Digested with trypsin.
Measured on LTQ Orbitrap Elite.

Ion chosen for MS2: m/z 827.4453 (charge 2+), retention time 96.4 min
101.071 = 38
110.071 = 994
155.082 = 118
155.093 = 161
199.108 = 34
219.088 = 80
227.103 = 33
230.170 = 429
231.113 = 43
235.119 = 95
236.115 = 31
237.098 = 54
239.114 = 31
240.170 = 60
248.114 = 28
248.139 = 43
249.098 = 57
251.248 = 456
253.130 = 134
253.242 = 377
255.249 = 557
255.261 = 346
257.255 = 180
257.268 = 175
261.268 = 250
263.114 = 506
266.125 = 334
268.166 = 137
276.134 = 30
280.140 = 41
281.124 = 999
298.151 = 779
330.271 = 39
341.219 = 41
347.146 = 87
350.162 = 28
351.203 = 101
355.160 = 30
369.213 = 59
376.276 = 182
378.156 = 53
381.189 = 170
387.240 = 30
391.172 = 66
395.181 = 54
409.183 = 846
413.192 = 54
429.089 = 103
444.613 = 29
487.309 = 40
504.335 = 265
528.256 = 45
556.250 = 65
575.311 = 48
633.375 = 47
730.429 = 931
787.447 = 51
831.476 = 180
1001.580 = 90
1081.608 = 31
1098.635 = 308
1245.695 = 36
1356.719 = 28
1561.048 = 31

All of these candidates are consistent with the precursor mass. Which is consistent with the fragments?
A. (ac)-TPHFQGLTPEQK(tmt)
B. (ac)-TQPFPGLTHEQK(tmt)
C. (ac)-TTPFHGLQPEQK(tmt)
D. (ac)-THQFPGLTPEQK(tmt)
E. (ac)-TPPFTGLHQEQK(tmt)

D.

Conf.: 99%
Interpreted peaks: 376.28 (y1+), 504.34 (y2+), 633.38 (y3+), 730.43 (y4+), 831.48 (y5+), 1001.58 (y7+), 1098.64 (y8+), 1245.70 (y9+), 281.12 (b2+), 409.18 (b3+), 556.25 (b4+), 487.31 (y2-NH3+), 1081.61 (y8-NH3+), 263.11 (b2-H2O+), 391.17 (b3-H2O+), 253.13 (a2+), 381.19 (a3+), 528.26 (a4+), 155.08 (internal PG), 199.11 (internal TP), 227.10 (internal PE), 248.14 (internal QF-CO), 266.13 (internal HQ), 268.17 (internal PGL), 276.13 (internal QF), 355.16 (internal PEQ), 369.21 (internal PGLT), 413.19 (internal HQF), 101.07 (imm. Q), 110.07 (imm. H), 230.17 (whole tag)